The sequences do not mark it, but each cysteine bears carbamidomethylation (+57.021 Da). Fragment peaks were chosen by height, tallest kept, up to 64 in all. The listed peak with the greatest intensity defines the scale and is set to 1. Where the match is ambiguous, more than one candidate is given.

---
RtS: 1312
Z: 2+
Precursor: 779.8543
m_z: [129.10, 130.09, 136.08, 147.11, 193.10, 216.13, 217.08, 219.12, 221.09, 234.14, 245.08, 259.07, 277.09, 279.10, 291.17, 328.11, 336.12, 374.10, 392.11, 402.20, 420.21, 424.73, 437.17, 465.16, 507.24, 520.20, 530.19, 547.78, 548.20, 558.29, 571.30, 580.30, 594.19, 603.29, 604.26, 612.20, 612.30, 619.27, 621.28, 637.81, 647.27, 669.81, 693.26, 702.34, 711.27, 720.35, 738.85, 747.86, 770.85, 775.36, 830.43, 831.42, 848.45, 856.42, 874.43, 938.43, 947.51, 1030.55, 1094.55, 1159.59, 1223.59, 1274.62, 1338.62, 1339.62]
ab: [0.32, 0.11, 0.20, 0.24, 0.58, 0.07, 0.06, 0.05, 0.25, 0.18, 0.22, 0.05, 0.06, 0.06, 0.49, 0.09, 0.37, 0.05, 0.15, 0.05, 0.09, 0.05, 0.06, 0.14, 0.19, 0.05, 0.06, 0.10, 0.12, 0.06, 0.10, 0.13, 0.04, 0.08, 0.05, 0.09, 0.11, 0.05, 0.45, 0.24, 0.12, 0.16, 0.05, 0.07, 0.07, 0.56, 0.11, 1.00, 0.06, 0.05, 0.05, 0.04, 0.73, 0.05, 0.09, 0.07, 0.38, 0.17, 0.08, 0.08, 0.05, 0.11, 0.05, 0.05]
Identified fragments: 129.10 is y1-18, 130.09 is y1-17, 136.08 is immonium Y, 147.11 is y1, 193.10 is a2, 216.13 is y2-18, 217.08 is int. SE, 221.09 is b2, 234.14 is y2, 245.08 is int. DE, 259.07 is int. EM(+15.99)-18, 277.09 is int. EM(+15.99), 279.10 is int. YD, 291.17 is y3, 336.12 is b3, 374.10 is int. DEM(+15.99)-18, 392.11 is int. DEM(+15.99), 402.20 is y4-18, 420.21 is y4, 424.73 is y8(2+), 437.17 is a4, 465.16 is b4, 507.24 is y5, 547.78 is y10(2+), 548.20 is b5-64, 580.30 is y11-64(2+), 594.19 is b5-18, 603.29 is y11-18(2+), 604.26 is y6-17, 612.20 is b5, 612.30 is y11(2+), 621.28 is y6, 637.81 is y12-64(2+), 647.27 is b6-64, 669.81 is y12(2+), 693.26 is b6-18, 702.34 is y7-18, 711.27 is b6, 720.35 is y7, 747.86 is precursor-64(2+), 770.85 is precursor-18(2+), 775.36 is b7-64, 830.43 is y8-18, 831.42 is y8-17, 848.45 is y8, 874.43 is b8-64, 938.43 is b8, 947.51 is y9, 1030.55 is y10-64, 1094.55 is y10, 1159.59 is y11-64, 1223.59 is y11, 1274.62 is y12-64, 1338.62 is y12, 1339.62 is y12 13C
Possible sequences:
1. GYDEM(+15.99)VKVNSEGSK (99%)
Modifications: oxidation on M5
Formula: C64H103N17O26S
Precursor mass error: -2.6 ppm
Explained intensity: 94%
Bonds covered: 12 of 13
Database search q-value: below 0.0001
Measured neutral mass: 1557.694 Da
Order not fixed by the main ion series: G1-Y2

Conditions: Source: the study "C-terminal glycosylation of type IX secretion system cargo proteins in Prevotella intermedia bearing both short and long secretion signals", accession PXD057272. Sample organism: Prevotella intermedia ATCC 25611 = DSM 20706. Experimental condition: strain: ATCC 25611; medium: brain-heart infusion and tryptic soy broth with hemin, vitamin K and cysteine; time: 24 h growth. Digestion protease: trypsin. Mass spectrometer: Orbitrap Fusion Lumos.